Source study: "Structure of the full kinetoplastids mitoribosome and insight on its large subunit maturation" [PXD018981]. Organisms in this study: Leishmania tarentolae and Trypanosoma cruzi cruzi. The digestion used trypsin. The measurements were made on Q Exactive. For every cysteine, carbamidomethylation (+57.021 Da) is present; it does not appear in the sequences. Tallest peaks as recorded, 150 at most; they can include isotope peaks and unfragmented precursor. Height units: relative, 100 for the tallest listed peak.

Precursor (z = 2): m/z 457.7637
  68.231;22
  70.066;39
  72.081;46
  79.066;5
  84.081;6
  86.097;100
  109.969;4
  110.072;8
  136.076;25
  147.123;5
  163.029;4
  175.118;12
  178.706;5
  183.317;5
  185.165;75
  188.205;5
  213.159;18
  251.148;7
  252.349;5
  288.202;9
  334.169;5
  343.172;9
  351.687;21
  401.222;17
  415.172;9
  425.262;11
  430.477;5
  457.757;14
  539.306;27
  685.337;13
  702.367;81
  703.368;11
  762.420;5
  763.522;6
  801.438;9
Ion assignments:
y1 +R: 175.118
y2 +L: 288.202
y3 +H: 425.262
y4 +N: 539.306
y5 +Y: 702.367
y5++: 351.687
y6 +V: 801.438
y6++: 401.222
b2 +LV: 213.159
y5-NH3: 685.337
y5-NH3++: 343.172
a2: 185.165
internal-HL: 251.148
internal-YNH: 415.172
immonium V: 72.081
immonium L/I: 86.097
immonium H: 110.072
immonium Y: 136.076
y5 M+1: 703.368
Call: LVYNHLR
Assignment confidence: near certain, 99%
Not ruled out: -
Mods: none
Explained intensity: 78%
Cleavages seen: 6 of 6
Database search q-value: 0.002
Residues the ladder does not order: none